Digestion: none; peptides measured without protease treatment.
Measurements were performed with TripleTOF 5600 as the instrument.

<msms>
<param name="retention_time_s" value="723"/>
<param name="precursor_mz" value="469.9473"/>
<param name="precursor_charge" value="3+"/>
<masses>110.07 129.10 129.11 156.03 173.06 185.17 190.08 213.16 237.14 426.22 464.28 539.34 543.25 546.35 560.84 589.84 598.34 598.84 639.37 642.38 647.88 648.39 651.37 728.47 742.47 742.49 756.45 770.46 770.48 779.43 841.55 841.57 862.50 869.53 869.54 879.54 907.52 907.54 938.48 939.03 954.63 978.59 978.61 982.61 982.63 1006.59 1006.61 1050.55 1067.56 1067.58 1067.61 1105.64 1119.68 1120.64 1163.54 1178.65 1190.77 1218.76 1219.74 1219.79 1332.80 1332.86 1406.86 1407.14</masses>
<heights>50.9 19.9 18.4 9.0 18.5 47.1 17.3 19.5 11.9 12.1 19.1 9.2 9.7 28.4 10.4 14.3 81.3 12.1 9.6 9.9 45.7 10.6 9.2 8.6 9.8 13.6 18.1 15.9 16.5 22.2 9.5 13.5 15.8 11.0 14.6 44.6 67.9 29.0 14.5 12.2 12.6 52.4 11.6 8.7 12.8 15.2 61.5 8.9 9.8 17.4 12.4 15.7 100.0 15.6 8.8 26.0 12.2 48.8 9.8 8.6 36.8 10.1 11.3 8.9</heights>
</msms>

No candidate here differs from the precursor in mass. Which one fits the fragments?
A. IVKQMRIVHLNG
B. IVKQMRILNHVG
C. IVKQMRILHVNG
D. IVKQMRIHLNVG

Answer: C
Compare the matched b and y ions: 10 for A, 9 for B, 12 for C and 9 for D.

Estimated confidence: 0.99
Explained peaks:
110.07 immonium H
173.06 y2-17
185.17 a2
190.08 y2
213.16 b2
237.14 internal HV
426.22 y4
464.28 precursor-17^3+
589.84 y10-17^2+
598.34 y10^2+
639.37 y11-17^2+
647.88 y11^2+
648.39 y11^2+ iso1
728.47 a6
756.45 b6
841.55 a7
869.54 b7
954.63 a8
982.63 b8
1050.55 y9-17
1067.58 y9
1119.68 b9
1178.65 y10-17
1190.77 a10
1218.76 b10
1219.74 b10 iso1
1332.80 b11